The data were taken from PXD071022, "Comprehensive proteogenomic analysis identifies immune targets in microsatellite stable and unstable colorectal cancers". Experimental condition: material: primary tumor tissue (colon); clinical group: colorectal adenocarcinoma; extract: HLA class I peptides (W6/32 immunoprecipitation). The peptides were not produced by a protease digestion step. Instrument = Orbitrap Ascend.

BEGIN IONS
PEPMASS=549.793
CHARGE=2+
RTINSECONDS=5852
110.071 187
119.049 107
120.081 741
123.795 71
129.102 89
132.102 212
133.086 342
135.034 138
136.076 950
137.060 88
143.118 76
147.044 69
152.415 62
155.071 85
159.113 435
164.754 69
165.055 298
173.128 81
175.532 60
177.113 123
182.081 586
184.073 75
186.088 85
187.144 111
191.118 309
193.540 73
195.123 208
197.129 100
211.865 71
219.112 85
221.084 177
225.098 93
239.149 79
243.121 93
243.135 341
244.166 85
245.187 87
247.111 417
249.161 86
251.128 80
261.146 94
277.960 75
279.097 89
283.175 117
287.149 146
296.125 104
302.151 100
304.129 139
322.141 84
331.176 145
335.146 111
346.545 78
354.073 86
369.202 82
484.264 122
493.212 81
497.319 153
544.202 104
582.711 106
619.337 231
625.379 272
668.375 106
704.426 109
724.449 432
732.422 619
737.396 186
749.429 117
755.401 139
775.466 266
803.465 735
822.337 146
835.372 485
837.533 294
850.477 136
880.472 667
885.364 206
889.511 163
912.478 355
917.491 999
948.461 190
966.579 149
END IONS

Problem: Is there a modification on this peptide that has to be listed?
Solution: No.

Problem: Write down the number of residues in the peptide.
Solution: The peptide has 9 residues.

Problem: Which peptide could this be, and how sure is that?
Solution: AFMRLLANY
Est. probability: 99%

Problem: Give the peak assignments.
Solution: {"120.081": "imm F", "136.076": "imm Y", "182.081": "y1", "191.118": "a2", "219.112": "b2", "279.097": "y2-NH3", "296.125": "y2", "619.337": "b5", "704.426": "a6", "732.422": "b6", "749.429": "y6", "775.466": "a7", "803.465": "b7", "880.472": "y7", "889.511": "a8", "917.491": "b8"}

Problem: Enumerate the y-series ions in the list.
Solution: y1, y2, y6 and y7.

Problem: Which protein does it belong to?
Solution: Collagen alpha-2(I) chain (COL1A2, P08123), residues 1255 to 1263.